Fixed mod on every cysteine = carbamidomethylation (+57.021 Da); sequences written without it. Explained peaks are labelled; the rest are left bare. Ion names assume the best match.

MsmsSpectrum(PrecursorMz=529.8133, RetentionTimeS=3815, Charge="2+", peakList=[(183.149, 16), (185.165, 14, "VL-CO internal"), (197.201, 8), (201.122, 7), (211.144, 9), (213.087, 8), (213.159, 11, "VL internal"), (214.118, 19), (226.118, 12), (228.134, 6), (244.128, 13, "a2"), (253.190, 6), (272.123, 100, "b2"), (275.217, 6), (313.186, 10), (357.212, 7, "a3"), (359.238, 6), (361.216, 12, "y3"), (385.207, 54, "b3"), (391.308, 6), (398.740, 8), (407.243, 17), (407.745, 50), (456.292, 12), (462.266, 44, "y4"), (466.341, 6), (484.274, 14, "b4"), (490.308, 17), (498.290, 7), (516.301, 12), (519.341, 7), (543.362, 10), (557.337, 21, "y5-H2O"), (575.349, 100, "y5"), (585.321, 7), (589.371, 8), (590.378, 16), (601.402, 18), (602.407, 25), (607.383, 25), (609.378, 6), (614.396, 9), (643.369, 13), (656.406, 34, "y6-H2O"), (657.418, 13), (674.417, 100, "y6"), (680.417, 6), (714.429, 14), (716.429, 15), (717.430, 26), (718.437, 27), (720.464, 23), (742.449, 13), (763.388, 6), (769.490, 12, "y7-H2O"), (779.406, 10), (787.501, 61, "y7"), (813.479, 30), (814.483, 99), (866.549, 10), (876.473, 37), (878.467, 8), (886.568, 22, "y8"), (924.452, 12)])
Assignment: (carb)-EVLVLTSVR
Posterior probability: 0.99
Calculated mass: 1057.6132 Da
Mass error: -1.0 ppm
Intensity explained: 45%
Source protein: Phosducin-like protein (PDCL, Q13371)
Position in protein: 278-286
Organism: Homo sapiens
Precursor neutral mass: 1057.612 Da
Residues the ladder does not order: S7-R9

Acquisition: The sample was sourced from Homo sapiens. Sample details: strain: BT-474; material: cultured breast cancer cells; extract: full proteome, hydrophilic strong anion exchange fractionation; fraction: 5. Proteolytic enzyme: trypsin. Spectra were acquired by HCD fragmentation.